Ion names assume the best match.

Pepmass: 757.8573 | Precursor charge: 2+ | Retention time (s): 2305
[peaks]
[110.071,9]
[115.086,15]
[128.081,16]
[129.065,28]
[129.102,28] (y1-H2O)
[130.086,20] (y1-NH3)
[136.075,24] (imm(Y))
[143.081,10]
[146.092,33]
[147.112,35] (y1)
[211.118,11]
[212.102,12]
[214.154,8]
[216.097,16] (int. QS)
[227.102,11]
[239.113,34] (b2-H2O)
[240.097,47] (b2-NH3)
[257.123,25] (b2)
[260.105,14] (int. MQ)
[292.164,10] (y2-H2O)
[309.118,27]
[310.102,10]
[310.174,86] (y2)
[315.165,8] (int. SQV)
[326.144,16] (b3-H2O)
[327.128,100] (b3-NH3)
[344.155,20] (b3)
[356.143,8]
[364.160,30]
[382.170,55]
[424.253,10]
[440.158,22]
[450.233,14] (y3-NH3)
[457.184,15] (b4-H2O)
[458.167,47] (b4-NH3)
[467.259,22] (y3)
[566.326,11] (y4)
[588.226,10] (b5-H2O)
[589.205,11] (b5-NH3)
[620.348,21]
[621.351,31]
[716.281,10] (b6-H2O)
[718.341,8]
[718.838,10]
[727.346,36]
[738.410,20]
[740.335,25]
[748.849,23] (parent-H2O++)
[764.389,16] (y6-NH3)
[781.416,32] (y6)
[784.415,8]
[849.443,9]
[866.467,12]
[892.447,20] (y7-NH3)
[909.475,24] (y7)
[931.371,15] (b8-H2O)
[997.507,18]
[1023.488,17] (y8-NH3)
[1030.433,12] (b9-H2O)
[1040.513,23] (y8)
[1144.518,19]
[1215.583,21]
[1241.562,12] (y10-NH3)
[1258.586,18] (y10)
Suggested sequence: QQSMMQSQVR(+0.98)YK - very likely, 90%
PTMs: citrullination on R10
Molecular formula: C62H103N19O21S2
Mass error: -1.1 ppm
Backbone bonds with an ion: 9 of 11
Species: Sparus aurata
Observed mass: 1513.700 Da
Stretches of unproven order: S7-Q8

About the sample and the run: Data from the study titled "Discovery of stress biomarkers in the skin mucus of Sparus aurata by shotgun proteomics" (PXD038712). In terms of species, the sample is from Sparus aurata. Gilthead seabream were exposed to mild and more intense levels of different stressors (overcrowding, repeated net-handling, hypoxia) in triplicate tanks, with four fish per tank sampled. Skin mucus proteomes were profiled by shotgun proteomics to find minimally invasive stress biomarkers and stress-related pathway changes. Experimental condition: material: skin mucus; treatment: hypoxia. Digestion enzyme: trypsin. What were the spectra measured on? Q Exactive.